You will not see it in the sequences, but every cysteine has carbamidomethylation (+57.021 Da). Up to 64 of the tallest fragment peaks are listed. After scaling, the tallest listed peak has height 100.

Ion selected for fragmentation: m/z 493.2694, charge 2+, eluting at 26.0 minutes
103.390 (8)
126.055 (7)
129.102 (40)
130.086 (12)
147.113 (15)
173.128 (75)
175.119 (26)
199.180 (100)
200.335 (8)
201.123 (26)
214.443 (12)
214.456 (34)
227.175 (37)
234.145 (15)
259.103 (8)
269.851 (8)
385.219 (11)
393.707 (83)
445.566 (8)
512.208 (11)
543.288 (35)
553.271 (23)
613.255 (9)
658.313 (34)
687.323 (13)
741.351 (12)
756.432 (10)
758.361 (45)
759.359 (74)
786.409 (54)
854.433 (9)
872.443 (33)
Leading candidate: ILTDSAHTK
Estimated probability: 99%
Modified residues: none
Precursor mass error: +0.2 ppm
Bonds covered: 6 of 8
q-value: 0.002
Measured neutral mass: 984.524 Da
Order not fixed by the main ion series: S5-A6, H7-T8
Assignments: 199.180 is a2 | 759.359 is y7 | 129.102 is y1-H2O | 227.175 is b2 | 543.288 is y5 | 658.313 is y6 | 872.443 is y8 | 147.113 is y1 | 741.351 is y7-H2O | 130.086 is y1-NH3 | 385.219 is y3 | 854.433 is y8-H2O

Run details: The protein sample was treated with trypsin for digestion. Measured on Q Exactive HF.